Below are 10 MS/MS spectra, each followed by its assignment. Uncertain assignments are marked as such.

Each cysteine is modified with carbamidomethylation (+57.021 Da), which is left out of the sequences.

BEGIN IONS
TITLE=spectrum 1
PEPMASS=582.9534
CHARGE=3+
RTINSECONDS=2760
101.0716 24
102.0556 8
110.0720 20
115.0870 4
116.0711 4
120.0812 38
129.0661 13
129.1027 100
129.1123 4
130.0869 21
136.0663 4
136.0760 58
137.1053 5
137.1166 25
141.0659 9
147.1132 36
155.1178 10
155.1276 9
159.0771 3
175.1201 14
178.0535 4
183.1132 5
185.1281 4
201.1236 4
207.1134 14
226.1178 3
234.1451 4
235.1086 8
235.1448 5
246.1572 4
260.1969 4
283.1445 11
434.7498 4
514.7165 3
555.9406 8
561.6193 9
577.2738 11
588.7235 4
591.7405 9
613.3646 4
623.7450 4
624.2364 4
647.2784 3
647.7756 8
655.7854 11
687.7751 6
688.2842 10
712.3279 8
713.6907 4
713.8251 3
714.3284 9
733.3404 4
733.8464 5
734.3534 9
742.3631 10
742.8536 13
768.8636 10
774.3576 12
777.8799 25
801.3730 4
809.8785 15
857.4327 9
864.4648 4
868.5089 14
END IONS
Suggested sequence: KAYVEANQM(+15.99)LGDLIK and a calcium ion in place of two protons (+37.947 Da), position not fixed by the fragments
P(correct): 30%
Alternative assignments: n/a
Measured neutral mass: 1745.838 Da
Interpreted peaks:
m/z 101.0716: Q immonium
m/z 129.1027: y1-H2O
m/z 130.0869: y1-NH3
m/z 136.0760: Y immonium
m/z 147.1132: y1
m/z 183.1132: b2-NH3
m/z 260.1969: y2
m/z 561.6193: parent-CH4SO³⁺
m/z 577.2738: parent-NH3³⁺
m/z 742.3631: y13-CH4SO²⁺
m/z 774.3576: y13²⁺
m/z 777.8799: y14-CH4SO²⁺
m/z 801.3730: y14-NH3²⁺
m/z 809.8785: y14²⁺

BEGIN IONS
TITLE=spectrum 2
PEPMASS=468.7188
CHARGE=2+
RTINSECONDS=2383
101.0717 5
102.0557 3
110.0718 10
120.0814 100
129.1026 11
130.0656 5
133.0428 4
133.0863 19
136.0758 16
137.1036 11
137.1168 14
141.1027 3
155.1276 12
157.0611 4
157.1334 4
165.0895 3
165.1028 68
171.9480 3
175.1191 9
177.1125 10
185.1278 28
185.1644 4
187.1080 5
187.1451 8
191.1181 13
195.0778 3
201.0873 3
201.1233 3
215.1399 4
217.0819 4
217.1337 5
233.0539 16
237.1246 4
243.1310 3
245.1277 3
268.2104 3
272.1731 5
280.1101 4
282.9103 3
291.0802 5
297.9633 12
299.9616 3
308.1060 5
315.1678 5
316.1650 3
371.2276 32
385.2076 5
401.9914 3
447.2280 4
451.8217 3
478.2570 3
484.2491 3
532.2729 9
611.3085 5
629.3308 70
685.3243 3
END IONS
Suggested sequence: FCPFAER(+10.01)
P(correct): 95%
Alternative assignments: n/a
Explained intensity: 39%
Protein: Glutathione S-transferase omega-1 (GSTO1, P78417)
Measured neutral mass: 935.423 Da
Interpreted peaks:
m/z 102.0557: E immonium
m/z 120.0814: F immonium
m/z 133.0428: C(cam) immonium
m/z 185.1278: y1
m/z 280.1101: a2
m/z 308.1060: b2
m/z 315.1678: y5²⁺
m/z 316.1650: internal-PFA
m/z 385.2076: y3
m/z 532.2729: y4
m/z 629.3308: y5

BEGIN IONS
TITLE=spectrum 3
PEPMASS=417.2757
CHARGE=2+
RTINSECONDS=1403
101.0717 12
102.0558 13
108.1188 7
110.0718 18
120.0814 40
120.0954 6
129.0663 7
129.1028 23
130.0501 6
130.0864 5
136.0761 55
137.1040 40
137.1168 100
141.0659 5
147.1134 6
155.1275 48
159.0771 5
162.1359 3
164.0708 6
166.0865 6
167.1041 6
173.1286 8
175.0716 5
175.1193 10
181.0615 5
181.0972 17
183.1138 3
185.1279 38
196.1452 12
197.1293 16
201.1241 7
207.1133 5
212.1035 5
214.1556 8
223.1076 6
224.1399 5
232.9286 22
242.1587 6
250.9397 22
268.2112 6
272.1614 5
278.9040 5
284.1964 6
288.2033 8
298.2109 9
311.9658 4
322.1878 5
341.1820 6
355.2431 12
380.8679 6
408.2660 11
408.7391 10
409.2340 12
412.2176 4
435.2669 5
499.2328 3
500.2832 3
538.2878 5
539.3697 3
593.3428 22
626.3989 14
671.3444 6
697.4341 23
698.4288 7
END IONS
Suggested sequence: K(+8.01)ASAISIK(+8.01)
P(correct): 85%
Alternative assignments: n/a
Explained intensity: 26%
Protein: PEST proteolytic signal-containing nuclear protein (PCNP, Q8WW12)
Measured neutral mass: 832.537 Da
Interpreted peaks:
m/z 137.1168: y1-H2O
m/z 155.1275: y1
m/z 268.2112: y2
m/z 355.2431: y3
m/z 408.2660: parent-H2O²⁺
m/z 539.3697: y5
m/z 626.3989: y6
m/z 697.4341: y7

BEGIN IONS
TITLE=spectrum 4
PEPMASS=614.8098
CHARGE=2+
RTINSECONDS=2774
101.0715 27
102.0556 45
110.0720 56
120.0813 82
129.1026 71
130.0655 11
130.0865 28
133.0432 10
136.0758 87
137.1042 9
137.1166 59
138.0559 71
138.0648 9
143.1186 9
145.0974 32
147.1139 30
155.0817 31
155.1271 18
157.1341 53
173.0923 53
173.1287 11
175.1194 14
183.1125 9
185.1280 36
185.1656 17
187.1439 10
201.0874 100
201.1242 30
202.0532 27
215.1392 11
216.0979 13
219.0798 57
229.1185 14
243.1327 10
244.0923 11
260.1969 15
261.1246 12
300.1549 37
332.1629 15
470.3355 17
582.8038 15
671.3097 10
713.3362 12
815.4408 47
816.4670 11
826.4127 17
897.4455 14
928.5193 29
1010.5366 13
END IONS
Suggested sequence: AM(+15.99)LAIEDWQK(+8.01)
P(correct): 75%
Alternative assignments: n/a
Measured neutral mass: 1227.605 Da
Interpreted peaks:
m/z 101.0715: Q immonium
m/z 102.0556: E immonium
m/z 137.1166: y1-H2O
m/z 155.0817: b2-CH4SO
m/z 155.1271: y1
m/z 219.0798: b2
m/z 332.1629: b3
m/z 713.3362: y5
m/z 826.4127: y6
m/z 897.4455: y7
m/z 1010.5366: y8

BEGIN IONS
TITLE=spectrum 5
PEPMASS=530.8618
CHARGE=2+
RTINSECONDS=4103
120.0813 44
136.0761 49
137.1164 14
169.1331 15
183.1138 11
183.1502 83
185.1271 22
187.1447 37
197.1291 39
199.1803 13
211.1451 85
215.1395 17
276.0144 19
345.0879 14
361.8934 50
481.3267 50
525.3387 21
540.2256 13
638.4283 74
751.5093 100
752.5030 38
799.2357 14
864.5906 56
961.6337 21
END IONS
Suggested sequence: VPLILNLIR(+10.01)
P(correct): 99%
Alternative assignments: n/a
Explained intensity: 63%
Protein: Mediator of RNA polymerase II transcription subunit 1 (MED1, Q15648)
Measured neutral mass: 1059.709 Da
Interpreted peaks:
m/z 169.1331: a2
m/z 183.1502: internal-PL-CO
m/z 185.1271: y1
m/z 197.1291: b2
m/z 211.1451: internal-PL
m/z 481.3267: y8²⁺
m/z 525.3387: y4
m/z 638.4283: y5
m/z 751.5093: y6
m/z 864.5906: y7
m/z 961.6337: y8

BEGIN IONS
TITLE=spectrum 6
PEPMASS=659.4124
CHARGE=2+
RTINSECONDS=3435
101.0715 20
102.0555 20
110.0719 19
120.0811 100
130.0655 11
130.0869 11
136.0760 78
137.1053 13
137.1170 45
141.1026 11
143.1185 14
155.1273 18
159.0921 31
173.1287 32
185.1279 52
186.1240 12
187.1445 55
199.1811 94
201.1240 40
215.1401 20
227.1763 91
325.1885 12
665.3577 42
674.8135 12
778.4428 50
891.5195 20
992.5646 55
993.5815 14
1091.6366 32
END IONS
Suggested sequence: ILVTLLHTLER(+10.01)
P(correct): 99%
Alternative assignments: n/a
Explained intensity: 61%
Protein: Acetyl-CoA acetyltransferase, cytosolic (ACAT2, Q9BWD1)
Measured neutral mass: 1316.810 Da
Interpreted peaks:
m/z 102.0555: E immonium
m/z 110.0719: H immonium
m/z 173.1287: internal-VT-CO
m/z 185.1279: y1
m/z 187.1445: internal-TL-CO
m/z 199.1811: a2
m/z 201.1240: internal-VT
m/z 215.1401: internal-TL
m/z 227.1763: b2
m/z 665.3577: y5
m/z 778.4428: y6
m/z 891.5195: y7
m/z 992.5646: y8
m/z 1091.6366: y9

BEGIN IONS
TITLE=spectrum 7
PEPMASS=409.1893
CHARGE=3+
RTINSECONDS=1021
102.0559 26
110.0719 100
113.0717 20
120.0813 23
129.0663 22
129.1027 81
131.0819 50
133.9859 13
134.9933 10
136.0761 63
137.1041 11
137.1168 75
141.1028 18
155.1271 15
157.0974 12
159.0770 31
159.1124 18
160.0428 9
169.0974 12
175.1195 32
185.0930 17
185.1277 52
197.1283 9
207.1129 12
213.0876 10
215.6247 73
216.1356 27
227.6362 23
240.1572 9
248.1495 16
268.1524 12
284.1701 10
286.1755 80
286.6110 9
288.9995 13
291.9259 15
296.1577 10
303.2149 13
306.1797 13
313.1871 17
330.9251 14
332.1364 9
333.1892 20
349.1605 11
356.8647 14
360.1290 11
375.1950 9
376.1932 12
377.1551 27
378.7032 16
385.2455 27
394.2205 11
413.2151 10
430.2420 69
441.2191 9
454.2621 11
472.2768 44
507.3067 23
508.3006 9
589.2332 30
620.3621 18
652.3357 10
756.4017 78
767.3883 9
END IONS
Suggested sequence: EQHPDM(+15.99)SVTR(+10.01)
P(correct): 60%
Alternative assignments: n/a
Measured neutral mass: 1224.546 Da
Interpreted peaks:
m/z 102.0559: a1
m/z 110.0719: H immonium
m/z 185.1277: y1
m/z 227.6362: y4-H2O²⁺
m/z 286.1755: y2
m/z 377.1551: b3-H2O
m/z 385.2455: y3
m/z 454.2621: y4-H2O
m/z 472.2768: y4
m/z 589.2332: b5-H2O
m/z 767.3883: y7-CH4SO

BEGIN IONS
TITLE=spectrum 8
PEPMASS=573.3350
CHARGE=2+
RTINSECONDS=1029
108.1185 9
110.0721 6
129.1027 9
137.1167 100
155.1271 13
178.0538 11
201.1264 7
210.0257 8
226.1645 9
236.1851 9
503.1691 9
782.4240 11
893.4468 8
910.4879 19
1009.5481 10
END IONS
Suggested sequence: K(+8.01)VQSGNINAAK(+8.01)
P(correct): 99%
Alternative assignments: n/a
Explained intensity: 71%
Protein: T-complex protein 1 subunit gamma (CCT3, P49368)
Measured neutral mass: 1144.655 Da
Interpreted peaks:
m/z 137.1167: y1-H2O
m/z 155.1271: y1
m/z 226.1645: y2
m/z 236.1851: b2
m/z 782.4240: y8
m/z 910.4879: y9
m/z 1009.5481: y10

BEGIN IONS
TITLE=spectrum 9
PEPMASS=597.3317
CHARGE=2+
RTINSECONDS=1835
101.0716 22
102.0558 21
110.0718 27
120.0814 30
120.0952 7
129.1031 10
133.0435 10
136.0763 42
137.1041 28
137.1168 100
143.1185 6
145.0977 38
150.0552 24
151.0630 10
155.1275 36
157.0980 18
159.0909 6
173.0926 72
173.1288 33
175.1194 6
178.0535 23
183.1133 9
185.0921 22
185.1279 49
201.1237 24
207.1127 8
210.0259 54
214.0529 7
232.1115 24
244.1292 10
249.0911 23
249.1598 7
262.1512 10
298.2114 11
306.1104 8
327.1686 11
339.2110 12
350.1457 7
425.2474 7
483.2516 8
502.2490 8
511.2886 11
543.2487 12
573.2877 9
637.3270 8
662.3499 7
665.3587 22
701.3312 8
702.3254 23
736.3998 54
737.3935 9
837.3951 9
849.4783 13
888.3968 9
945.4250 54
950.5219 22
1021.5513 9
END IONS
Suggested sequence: TAATLATHELR(+10.01)
P(correct): 99%
Alternative assignments: n/a
Explained intensity: 32%
Protein: Leucine-rich repeat-containing protein 47 (LRRC47, Q8N1G4)
Measured neutral mass: 1192.649 Da
Interpreted peaks:
m/z 102.0558: E immonium
m/z 110.0718: H immonium
m/z 145.0977: a2
m/z 173.0926: b2
m/z 185.1279: y1
m/z 244.1292: b3
m/z 298.2114: y2
m/z 327.1686: b4-H2O
m/z 425.2474: y7²⁺
m/z 511.2886: y9²⁺
m/z 665.3587: y5
m/z 736.3998: y6
m/z 849.4783: y7
m/z 950.5219: y8
m/z 1021.5513: y9

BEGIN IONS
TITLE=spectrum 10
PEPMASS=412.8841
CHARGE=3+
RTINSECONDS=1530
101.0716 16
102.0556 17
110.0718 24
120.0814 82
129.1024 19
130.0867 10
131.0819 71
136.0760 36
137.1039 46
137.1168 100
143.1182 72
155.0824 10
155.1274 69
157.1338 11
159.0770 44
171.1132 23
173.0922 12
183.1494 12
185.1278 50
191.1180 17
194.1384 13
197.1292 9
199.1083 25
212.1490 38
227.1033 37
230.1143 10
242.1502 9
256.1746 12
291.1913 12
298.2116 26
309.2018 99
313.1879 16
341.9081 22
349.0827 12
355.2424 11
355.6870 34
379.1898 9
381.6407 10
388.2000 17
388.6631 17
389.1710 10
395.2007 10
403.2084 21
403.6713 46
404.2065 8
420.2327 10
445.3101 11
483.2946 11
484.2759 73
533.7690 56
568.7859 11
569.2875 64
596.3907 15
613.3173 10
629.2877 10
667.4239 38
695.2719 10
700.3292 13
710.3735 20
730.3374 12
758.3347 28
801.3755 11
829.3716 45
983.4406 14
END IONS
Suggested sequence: VAFER(+10.01)GEEPGK(+8.01)
P(correct): 99%
Alternative assignments: n/a
Explained intensity: 38%
Protein: ATP-dependent RNA helicase A (DHX9, Q08211)
Measured neutral mass: 1235.630 Da
Interpreted peaks:
m/z 102.0556: E immonium
m/z 120.0814: F immonium
m/z 137.1168: y1-H2O
m/z 143.1182: a2
m/z 155.1274: y1
m/z 171.1132: b2
m/z 194.1384: y2-H2O
m/z 212.1490: y2
m/z 291.1913: y3-H2O
m/z 309.2018: y3
m/z 420.2327: y4-H2O
m/z 533.7690: y9²⁺
m/z 569.2875: y10²⁺

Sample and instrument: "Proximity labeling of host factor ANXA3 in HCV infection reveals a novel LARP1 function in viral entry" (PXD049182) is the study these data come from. The study looks for host proteins near annexin A3 (ANXA3) in hepatitis C virus-infected hepatoma cells, using BioID2 proximity labeling with SILAC quantification. ANXA3-BioID2 or BioID2-only cells, HCV-infected or uninfected, were biotin-labeled. SILAC-labeled Huh7.5 cells, biotin labeling, streptavidin pull-down of mixed light/heavy lysates, SDS-PAGE and in-gel trypsin digestion; nanoAcquity C18 60 min gradient, Q Exactive DDA top15 HCD. Recorded for this sample: organism: Homo sapiens; hepatitis C virus; strain: Huh7.5; material: cell lysate streptavidin pull-down; extract: biotinylated proteins, streptavidin enrichment, in-gel trypsin digest. Cleaved with trypsin. Instrument = Q Exactive; fragmentation = HCD.